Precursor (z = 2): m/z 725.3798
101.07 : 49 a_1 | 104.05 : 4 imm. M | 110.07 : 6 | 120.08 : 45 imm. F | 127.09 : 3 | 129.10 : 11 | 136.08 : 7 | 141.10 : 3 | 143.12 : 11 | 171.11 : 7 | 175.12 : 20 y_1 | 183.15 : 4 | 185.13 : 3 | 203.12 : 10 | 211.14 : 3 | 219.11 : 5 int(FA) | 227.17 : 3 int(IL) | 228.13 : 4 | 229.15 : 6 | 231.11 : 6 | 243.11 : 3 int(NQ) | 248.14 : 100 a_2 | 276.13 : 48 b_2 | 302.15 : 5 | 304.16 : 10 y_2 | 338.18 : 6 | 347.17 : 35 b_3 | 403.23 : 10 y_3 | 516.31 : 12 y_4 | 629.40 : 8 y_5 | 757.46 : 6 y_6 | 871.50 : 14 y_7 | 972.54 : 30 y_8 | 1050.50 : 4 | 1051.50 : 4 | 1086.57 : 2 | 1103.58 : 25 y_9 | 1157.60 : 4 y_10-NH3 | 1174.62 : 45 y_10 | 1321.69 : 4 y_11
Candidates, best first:
  [Carbamidomethyl]-AFAMTNQILVER | fairly confident
Calculated monoisotopic mass: 1448.7446 Da
Matched intensity: 82%
Bond coverage: 11 of 11
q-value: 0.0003

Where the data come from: Recorded for this sample: material: liver. For digestion, trypsin was used. Ions fragmented via HCD.